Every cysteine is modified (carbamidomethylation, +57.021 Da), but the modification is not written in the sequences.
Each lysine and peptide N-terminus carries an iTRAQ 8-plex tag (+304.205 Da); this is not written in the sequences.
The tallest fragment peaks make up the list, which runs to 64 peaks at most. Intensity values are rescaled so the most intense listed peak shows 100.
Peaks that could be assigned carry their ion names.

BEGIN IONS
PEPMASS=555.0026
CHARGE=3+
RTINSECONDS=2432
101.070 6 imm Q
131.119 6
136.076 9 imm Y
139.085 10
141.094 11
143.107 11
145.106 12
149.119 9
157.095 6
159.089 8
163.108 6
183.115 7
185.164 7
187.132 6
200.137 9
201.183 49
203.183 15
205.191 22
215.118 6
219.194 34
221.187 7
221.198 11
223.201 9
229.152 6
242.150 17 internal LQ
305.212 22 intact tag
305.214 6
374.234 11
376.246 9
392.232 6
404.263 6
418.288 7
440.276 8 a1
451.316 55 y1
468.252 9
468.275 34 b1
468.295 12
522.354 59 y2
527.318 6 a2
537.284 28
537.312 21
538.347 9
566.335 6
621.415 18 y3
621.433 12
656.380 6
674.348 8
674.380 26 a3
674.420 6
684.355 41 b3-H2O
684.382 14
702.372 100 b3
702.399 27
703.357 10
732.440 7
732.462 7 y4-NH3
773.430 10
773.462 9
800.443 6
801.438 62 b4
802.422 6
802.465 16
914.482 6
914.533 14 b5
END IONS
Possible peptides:
- YSFVLQVAK (confidence 99%)
Matched intensity: 47%; Protein match: Multimerin 1 (MMRN1, A0ABI7XW06); Taxon: Felis catus; Observed mass: 1661.986 Da; Order not shown by the fragments: S2-F3

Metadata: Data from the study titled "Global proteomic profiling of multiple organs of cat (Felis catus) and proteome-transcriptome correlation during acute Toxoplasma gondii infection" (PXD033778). The analysed material came from Felis catus. Sample conditions: time: 7 days post-infection. Digest: trypsin. The mass spectrometer was TripleTOF 5600.